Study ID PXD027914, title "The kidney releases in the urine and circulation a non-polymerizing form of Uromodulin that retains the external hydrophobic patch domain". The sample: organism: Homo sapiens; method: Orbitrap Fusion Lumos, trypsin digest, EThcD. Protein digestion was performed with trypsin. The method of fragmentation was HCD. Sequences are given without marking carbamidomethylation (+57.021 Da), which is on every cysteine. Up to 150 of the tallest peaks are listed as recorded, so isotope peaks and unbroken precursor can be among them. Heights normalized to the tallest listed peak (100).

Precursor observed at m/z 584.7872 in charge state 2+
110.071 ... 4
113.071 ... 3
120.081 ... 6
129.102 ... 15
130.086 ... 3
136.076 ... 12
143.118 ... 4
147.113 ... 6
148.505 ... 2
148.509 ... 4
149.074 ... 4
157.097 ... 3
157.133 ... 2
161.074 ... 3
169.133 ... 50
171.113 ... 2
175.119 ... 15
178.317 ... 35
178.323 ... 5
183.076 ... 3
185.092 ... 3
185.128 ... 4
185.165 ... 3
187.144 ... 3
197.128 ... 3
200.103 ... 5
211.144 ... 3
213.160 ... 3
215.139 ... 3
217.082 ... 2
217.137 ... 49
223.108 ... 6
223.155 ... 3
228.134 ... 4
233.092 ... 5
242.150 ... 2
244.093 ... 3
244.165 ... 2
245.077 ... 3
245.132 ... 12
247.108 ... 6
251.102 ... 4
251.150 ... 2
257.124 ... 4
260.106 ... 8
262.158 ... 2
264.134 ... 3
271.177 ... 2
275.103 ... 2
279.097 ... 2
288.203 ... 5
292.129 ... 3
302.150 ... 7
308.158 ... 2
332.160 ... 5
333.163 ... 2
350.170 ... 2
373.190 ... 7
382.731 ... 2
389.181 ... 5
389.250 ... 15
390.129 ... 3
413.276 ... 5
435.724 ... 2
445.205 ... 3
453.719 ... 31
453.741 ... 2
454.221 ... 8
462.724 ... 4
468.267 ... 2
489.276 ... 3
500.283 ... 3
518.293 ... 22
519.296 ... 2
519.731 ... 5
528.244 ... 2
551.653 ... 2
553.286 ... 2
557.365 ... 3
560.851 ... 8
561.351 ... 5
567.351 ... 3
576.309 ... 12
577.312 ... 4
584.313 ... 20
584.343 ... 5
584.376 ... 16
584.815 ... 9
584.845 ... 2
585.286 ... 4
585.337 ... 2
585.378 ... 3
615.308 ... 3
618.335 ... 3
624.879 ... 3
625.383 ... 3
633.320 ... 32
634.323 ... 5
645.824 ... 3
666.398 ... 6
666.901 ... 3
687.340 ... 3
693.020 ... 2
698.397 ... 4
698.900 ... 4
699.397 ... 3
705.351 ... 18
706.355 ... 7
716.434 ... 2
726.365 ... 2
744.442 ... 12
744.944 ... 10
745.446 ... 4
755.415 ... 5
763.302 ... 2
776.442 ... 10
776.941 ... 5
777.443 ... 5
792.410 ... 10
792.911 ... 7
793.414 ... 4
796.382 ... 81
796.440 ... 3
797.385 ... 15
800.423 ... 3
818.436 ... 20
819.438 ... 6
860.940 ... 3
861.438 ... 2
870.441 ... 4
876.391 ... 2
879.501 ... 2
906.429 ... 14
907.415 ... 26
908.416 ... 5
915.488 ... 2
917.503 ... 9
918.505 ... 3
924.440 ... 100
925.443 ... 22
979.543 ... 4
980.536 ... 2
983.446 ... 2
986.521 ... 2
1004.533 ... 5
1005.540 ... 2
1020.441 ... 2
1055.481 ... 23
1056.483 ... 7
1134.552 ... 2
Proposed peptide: LMQYDETLR (99%)
Formula: C50H81N13O17S
Theoretical neutral mass: 1167.5594 Da
Precursor error: +0.4 ppm
Share of listed intensity explained: 50%
Cleavages seen: 8 of 8
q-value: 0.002
Neutral mass: 1167.560 Da
Cleavage: one end was not made by the enzyme
Residues whose order the peaks leave open: none
Matched peaks: 136.08: Imm-Y; 175.12: y1; 187.14: TL-CO internal; 197.13: TL-H2O internal; 215.14: TL internal; 217.08: DE-CO internal; 217.14: a2; 245.08: DE internal; 245.13: b2; 251.10: YD-CO internal; 260.11: MQ internal; 264.13: QY-CO internal; 271.18: y2-NH3; 279.10: YD internal; 288.20: y2; 292.13: QY internal; 308.16: y5-H2O++; 373.19: b3; 389.25: y3; 453.72: y7-H2O++; 454.22: y7-H2O++ 13C; 462.72: y7++; 500.28: y4-H2O; 518.29: y4; 519.30: y4 13C; 519.73: y8-NH3++; 528.24: y8++; 615.31: y5-H2O; 633.32: y5; 634.32: y5 13C; 763.30: b6-NH3; 796.38: y6; 797.39: y6 13C; 906.43: y7-H2O; 907.42: y7-NH3; 908.42: y7-NH3 13C; 924.44: y7; 925.44: y7 13C; 1055.48: y8; 1056.48: y8 13C